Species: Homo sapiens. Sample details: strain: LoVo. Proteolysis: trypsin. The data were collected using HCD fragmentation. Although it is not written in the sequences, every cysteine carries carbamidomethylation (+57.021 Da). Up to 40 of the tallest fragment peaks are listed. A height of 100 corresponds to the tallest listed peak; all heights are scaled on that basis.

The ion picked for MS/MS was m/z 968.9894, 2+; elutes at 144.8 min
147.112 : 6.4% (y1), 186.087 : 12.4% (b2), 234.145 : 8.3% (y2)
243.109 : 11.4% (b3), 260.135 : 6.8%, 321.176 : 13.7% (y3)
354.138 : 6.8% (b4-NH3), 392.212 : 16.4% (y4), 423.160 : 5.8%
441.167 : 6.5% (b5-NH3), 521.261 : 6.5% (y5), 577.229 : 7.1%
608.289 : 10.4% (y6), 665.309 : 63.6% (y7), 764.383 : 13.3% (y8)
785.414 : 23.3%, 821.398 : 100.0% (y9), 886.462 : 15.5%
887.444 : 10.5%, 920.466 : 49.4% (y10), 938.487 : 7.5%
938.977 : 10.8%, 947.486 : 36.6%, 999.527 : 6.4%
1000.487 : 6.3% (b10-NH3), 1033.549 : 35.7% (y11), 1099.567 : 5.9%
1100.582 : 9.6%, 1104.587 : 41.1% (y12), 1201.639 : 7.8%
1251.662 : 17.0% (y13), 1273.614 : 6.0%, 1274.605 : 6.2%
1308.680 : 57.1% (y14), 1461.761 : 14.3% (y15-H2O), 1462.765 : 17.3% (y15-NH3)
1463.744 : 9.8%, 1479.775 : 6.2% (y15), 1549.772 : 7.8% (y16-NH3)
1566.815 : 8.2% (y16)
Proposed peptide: ANGQSK[Carbamyl]GFALVGVGSEASSK
ID confidence: 0.99
Other possibilities: -
Chemical formula: C81H133N25O30 | Protein match: Cleavage and polyadenylation specificity factor subunit 6 (CPSF6, Q16630) | Protein positions: 119-138 | Residues whose order the peaks leave open: A1-N2